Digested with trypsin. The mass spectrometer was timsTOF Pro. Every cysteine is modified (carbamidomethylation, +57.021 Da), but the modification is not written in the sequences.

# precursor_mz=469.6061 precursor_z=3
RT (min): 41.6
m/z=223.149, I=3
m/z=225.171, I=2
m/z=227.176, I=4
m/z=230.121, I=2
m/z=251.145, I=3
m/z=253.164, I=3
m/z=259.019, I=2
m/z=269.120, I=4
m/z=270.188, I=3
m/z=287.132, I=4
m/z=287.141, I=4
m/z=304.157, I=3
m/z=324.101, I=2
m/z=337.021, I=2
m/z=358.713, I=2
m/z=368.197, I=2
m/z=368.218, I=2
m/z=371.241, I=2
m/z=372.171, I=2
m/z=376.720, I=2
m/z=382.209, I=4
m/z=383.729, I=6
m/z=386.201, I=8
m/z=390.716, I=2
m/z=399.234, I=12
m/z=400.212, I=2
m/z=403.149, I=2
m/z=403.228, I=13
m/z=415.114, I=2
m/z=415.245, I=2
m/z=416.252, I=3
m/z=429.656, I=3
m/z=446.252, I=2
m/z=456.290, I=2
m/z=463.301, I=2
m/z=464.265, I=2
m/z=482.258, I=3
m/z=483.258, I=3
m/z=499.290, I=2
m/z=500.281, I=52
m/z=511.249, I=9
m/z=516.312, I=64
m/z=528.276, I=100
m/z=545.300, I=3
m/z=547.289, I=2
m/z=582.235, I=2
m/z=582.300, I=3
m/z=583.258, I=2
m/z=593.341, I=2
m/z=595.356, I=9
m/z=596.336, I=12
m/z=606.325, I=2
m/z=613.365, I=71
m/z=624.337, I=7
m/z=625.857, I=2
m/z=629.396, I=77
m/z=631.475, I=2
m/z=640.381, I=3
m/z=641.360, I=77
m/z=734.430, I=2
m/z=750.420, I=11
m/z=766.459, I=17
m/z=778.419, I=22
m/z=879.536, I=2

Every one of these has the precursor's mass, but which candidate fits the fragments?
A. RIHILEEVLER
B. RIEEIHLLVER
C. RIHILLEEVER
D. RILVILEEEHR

Answer: B
b and y ions matched: 5 for A, 14 for B, 4 for C and 2 for D.

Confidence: 99%
Identified fragments:
  304.157 y_2
  403.228 y_3
  516.312 y_4
  629.396 y_5
  766.459 y_6
  383.729 y_6^2
  879.536 y_7
  625.857 y_10^2
  270.188 b_2
  399.234 b_3
  528.276 b_4
  641.360 b_5
  778.419 b_6
  446.252 b_7^2
  287.132 y_2-NH3
  386.201 y_3-NH3
  499.290 y_4-NH3
  253.164 b_2-NH3
  382.209 b_3-NH3
  511.249 b_4-NH3
  624.337 b_5-NH3
  371.241 a_3
  500.281 a_4
  613.365 a_5
  750.420 a_6
  227.176 int. LL
  463.301 int. HLLV